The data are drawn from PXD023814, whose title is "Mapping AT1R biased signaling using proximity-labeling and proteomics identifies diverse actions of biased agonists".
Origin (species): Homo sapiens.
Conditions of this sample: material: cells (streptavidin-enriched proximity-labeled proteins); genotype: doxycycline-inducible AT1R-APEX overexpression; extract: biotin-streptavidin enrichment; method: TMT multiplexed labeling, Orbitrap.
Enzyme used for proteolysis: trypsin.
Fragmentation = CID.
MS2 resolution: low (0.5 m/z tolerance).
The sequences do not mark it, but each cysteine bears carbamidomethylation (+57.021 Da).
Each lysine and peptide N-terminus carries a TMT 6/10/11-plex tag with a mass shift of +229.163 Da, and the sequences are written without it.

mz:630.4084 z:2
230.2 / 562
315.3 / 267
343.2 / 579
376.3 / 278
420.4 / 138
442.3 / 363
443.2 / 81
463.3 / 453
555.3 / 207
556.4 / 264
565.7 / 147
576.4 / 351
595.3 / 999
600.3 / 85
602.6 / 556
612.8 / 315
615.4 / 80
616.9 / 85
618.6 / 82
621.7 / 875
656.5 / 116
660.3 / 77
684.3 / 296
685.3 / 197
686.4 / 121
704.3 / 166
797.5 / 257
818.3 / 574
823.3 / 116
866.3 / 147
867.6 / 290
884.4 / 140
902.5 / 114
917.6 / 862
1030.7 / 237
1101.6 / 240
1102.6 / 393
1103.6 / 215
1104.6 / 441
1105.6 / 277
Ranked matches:
#1 IVNQLSK, probability 0.99
PTMs: only the fixed ones | Matched intensity: 51% | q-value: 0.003 | From protein: Junction plakoglobin (JUP, P14923) | Taxon: Homo sapiens | Specificity: one end was not made by the enzyme | Stretches of unproven order: none
Matched peaks: 376.3 [y1], 463.3 [y2], 576.4 [y3], 704.3 [y4], 818.3 [y5], 917.6 [y6], 343.2 [b1], 442.3 [b2], 556.4 [b3], 684.3 [b4], 797.5 [b5], 884.4 [b6], 867.6 [b6-NH3], 315.3 [a1], 621.7 [parent-H2O 2+], 443.2 [b2 13C]